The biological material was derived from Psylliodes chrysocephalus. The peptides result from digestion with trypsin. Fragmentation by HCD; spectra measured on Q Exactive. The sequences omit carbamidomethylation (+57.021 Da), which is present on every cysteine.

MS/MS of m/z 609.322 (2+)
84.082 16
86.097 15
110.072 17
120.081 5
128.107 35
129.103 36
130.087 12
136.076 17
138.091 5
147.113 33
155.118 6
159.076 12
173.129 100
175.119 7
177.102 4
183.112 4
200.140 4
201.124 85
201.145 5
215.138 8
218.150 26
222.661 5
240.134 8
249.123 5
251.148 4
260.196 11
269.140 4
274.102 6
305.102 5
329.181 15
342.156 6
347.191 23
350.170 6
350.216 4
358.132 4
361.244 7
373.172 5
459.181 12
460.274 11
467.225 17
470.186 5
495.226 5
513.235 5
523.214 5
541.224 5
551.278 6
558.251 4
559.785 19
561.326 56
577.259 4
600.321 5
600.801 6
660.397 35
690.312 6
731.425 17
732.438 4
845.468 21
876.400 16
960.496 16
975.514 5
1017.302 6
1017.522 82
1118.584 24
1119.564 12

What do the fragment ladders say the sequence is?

With a charge of 2+, the precursor at m/z 609.322 amounts to 1216.629 Da as a neutral molecule.

y ions: C-terminus first, starting mass water plus a proton (19.018):
y1 147.113: +128.095 = K
y2 218.150: +71.037 = A
y3 347.191: +129.041 = E
y4 460.274: +113.083 = L/I
y5 561.326: +101.052 = T
y6 660.397: +99.071 = V
y7 731.425: +71.028 = A
y8 845.468: +114.043 = N
y9 960.496: +115.028 = D
y10 1017.522: +57.026 = G
y11 1118.584: +101.062 = T
From the final y ion to the whole peptide (MH+): 99.05 = V

Reading from the N-terminal end, the b series starts at a proton (1.007):
b2 201.124: +200.117 = maybe L/I + S, or T + V; order not shown
b4 373.172: +172.048 = maybe D + G; order not shown
b6 558.251: +185.079 = maybe A + N, or G + Q; order not shown

The spectrum is assigned to VTGDNAVTIEAK, calculated mass 1216.630 Da. These steps cannot tell L from I.

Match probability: 99%
Marked peaks: y1 = 147.113, y2 = 218.150, y3 = 347.191, y4 = 460.274, y5 = 561.326, y6 = 660.397, y7 = 731.425, y8 = 845.468, y9 = 960.496, y10 = 1017.522, y11 = 1118.584, y11++ = 559.785, b2 = 201.124, b4 = 373.172, b6 = 558.251, y1-H2O = 129.103, y1-NH3 = 130.087, y2-H2O = 200.140, y3-H2O = 329.181, y11-NH3++ = 551.278, b2-H2O = 183.112, b3-H2O = 240.134, b5-NH3 = 470.186, b6-NH3 = 541.224, a2 = 173.129, precursor-H2O++ = 600.321, precursor-NH3++ = 600.801, internal TG = 159.076, internal TI = 215.138, internal TGD = 274.102, internal GDNA = 358.132, immonium K-NH3 = 84.082, immonium L/I = 86.097